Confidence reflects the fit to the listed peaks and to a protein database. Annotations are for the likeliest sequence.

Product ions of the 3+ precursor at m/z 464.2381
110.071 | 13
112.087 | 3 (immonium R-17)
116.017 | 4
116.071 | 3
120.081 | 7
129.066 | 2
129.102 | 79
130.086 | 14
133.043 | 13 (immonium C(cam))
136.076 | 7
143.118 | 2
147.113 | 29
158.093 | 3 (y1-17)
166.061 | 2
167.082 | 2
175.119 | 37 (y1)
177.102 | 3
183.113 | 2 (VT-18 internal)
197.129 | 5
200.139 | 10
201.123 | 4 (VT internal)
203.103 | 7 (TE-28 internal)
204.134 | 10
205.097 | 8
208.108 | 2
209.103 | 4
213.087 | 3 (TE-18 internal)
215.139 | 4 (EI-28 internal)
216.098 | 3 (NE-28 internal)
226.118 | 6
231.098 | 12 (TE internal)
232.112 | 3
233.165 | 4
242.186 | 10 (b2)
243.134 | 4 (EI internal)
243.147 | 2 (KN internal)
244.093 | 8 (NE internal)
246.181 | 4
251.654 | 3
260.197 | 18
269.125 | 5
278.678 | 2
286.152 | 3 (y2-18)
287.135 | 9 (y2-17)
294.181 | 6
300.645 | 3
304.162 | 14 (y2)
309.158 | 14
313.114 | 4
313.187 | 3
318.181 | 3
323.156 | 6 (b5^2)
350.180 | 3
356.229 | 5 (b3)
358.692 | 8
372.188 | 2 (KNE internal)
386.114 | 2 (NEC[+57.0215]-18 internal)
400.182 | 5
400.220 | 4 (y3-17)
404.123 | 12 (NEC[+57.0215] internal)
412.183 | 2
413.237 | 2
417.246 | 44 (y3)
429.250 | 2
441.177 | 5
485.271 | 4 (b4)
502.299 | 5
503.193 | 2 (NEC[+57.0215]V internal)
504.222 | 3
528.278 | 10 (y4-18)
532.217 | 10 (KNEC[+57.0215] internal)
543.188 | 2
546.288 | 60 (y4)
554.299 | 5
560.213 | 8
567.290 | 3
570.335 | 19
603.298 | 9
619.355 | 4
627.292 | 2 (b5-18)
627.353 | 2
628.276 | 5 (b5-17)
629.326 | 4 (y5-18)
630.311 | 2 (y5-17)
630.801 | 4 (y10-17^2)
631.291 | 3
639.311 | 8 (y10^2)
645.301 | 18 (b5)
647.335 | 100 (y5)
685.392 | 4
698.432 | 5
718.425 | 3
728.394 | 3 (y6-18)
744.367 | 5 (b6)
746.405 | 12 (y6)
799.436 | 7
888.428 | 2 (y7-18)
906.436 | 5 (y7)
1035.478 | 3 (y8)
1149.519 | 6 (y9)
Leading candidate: IKNEC[+57.0215]VTEIER
Certainty: confident, 99%
Modified residues: carbamidomethylation on C5 | Chemical formula: C57H99N17O21S | Intensity explained: 55%

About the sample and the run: Protease used: trypsin. Fragmentation was carried out by HCD, with Orbitrap Exploris 480 as the instrument.